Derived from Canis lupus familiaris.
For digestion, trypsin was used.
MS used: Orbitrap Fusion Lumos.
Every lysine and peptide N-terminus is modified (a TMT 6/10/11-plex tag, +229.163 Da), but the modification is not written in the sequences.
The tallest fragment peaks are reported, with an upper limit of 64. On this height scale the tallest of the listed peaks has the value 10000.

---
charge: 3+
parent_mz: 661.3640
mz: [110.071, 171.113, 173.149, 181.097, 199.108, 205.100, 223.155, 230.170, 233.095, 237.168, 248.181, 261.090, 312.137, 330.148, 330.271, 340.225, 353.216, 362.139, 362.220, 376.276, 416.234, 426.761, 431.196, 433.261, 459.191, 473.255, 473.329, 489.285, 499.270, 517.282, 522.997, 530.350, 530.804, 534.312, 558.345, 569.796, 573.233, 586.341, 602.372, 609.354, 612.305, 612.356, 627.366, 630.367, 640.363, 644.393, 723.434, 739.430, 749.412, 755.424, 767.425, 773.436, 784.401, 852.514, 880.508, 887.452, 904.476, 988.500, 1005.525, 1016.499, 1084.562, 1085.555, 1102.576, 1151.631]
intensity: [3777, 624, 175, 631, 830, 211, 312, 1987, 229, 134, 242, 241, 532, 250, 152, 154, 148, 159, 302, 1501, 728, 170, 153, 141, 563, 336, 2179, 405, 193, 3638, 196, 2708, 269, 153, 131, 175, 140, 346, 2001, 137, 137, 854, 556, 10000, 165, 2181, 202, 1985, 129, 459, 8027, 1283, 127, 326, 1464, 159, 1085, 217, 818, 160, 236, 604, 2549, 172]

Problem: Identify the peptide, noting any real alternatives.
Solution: GETIHIPTMENGPK [very high, 99%]

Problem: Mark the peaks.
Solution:
110.07	imm(H)
171.11	internal PT-CO
181.10	internal PT-H2O
199.11	internal PT
205.10	internal TM-CO
230.17	intact tag
233.10	internal TM
237.17	y2^2+
261.09	internal ME
312.14	internal PTM-H2O
330.15	internal PTM
362.14	internal TME
376.28	y1
416.23	b2
459.19	internal PTME
473.33	y2
489.29	b7^2+
499.27	b3-H2O
517.28	b3
530.35	y3
530.80	b8-H2O^2+
573.23	internal PTMEN
602.37	a4
612.36	b4-H2O
627.37	y4-NH3
630.37	b4
644.39	y4
739.43	a5
749.41	b5-H2O
755.42	y5-H2O
767.43	b5
773.44	y5
852.51	a6
880.51	b6
887.45	y6-NH3
904.48	y6
988.50	y7-NH3
1005.53	y7
1084.56	y8-H2O
1085.56	y8-NH3
1102.58	y8

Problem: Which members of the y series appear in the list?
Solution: y1, y2, y3, y4, y5, y6, y7 and y8.

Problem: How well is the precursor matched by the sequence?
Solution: The deviation from the calculated m/z of 661.3642 is -0.3 ppm.

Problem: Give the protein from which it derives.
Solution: Branched-chain-amino-acid aminotransferase (BCAT1, A0A8C0RPA1), residues 437 to 450.

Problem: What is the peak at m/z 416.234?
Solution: Peak m/z 416.234 -> b2: the first 2 residues (GE), charge 1+.